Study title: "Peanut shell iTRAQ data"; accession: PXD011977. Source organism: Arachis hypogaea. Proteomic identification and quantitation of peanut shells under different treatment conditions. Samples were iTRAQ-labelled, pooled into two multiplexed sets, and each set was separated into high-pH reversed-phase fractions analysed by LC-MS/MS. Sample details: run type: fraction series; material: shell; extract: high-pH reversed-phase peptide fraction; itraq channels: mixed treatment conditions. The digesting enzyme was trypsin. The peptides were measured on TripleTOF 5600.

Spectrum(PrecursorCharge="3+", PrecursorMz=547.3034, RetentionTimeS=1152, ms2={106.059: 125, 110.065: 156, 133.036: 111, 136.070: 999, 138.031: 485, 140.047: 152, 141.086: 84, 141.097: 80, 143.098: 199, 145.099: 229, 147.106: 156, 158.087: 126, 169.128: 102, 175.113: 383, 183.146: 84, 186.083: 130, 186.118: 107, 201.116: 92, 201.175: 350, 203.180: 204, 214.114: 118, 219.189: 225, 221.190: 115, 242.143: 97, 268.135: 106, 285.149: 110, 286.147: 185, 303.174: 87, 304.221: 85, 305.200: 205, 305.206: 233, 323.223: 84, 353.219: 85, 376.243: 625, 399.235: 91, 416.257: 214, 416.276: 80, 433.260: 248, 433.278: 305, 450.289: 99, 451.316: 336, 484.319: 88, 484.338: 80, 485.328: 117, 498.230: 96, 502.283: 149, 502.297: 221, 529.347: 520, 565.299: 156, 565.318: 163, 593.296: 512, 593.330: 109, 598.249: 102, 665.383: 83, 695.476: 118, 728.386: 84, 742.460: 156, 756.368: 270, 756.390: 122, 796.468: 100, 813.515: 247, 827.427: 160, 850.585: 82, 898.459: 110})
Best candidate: [+304.2054]-AGC[+57.0215]YAANVIIQR (99%)
Precursor mass error: +4.0 ppm | Explained intensity: 27% | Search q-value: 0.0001 | Residues the ladder does not order: N7-V8, Q11-R12
Identified fragments:
mz,ion
286.147,y2-NH3
303.174,y2
376.243,b1
399.235,y3-NH3
416.257,y3
433.278,b2
529.347,y4
565.299,a3
593.296,b3
742.460,y6
756.368,b4
796.468,y7-NH3